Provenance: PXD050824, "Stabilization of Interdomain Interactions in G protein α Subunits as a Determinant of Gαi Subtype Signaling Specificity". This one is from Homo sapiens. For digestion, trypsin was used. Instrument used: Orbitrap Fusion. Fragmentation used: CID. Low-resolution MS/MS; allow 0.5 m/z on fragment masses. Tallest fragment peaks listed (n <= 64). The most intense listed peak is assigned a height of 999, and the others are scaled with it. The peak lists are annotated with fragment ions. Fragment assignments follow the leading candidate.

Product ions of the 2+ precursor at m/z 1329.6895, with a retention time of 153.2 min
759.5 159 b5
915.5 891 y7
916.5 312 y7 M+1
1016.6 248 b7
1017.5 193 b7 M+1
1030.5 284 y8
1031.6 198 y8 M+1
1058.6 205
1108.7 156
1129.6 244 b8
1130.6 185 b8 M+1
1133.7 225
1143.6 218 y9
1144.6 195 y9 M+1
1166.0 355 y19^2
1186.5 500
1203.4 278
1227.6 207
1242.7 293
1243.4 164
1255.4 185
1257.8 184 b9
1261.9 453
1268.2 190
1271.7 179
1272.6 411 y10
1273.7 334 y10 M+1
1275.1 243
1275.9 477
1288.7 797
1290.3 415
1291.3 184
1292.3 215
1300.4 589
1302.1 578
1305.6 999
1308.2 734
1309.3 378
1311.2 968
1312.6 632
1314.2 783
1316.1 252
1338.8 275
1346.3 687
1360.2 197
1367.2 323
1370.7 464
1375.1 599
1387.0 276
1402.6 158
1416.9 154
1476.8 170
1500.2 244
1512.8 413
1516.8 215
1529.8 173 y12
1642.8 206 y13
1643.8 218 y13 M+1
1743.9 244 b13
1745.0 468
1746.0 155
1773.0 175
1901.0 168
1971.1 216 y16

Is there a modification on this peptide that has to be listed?
Yes, as follows: a TMT 6/10/11-plex tag on the N-terminus.

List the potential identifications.
1) [TMT6plex]-VPYVAQEIQEEIDELLQEQR (almost certain)